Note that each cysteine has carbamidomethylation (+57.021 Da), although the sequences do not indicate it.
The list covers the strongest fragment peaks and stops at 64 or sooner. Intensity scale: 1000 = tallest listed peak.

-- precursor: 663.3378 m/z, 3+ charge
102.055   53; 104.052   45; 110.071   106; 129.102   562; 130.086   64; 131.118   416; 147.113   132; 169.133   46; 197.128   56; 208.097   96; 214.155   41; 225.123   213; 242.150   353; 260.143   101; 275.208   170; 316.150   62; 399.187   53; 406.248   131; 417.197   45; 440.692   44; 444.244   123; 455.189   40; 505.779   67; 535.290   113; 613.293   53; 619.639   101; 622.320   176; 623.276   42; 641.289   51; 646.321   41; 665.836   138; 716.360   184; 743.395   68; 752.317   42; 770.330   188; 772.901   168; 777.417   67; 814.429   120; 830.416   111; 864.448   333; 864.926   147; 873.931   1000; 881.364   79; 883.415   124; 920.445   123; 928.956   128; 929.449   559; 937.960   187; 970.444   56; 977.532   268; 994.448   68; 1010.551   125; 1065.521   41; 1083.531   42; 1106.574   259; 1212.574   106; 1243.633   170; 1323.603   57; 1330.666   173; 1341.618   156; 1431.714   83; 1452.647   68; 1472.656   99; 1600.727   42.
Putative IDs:
  IQSDLTSHEISLEEMKK: 0.99
Mods: none
Calculated monoisotopic mass: 1986.9932 Da
Error: -0.8 ppm
Explained intensity: 70%
Bonds covered: 15 of 16
Neutral mass: 1986.992 Da
Order not shown by the fragments: L12-E13
Interpreted peaks:
  873.93 y15++
  129.10 y1-H2O
  929.45 y16-NH3++
  242.15 b2
  864.45 y7
  977.53 y8
  1106.57 y9
  225.12 b2-NH3
  937.96 y16++
  716.36 y12++
  622.32 y10++
  1330.67 y11
  275.21 y2
  1243.63 y10
  772.90 y13++
  864.93 y15-H2O++
  665.84 y11++
  147.11 y1
  406.25 y3
  928.96 y16-H2O++
  535.29 y4
  830.42 y14++
  110.07 H immonium
  260.14 internal-MK
  1431.71 y12
  994.45 b9-NH3
  777.42 y6
  130.09 y1-NH3
  102.06 E immonium
  104.05 M immonium
  417.20 internal-SDLT
  646.32 y5-H2O
  214.16 a2
  455.19 internal-TSHE
Likely also present: VSEPVAALDPAEK, charge 2, m/z 663.35; its peaks: b3 316.15, y4 444.24, y7 743.40, y8 814.43, y10 1010.55

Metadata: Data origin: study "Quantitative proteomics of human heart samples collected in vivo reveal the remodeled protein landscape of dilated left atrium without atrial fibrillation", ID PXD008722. The biological source of the sample is Homo sapiens. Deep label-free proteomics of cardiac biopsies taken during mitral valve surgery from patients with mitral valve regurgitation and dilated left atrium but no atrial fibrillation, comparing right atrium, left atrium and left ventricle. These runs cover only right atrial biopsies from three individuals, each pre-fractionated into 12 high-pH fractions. The sample: material: right atrium biopsy; clinical group: mitral valve regurgitation; fraction: 6. Proteins were subjected to digestion with trypsin. Measured on Q Exactive (HCD).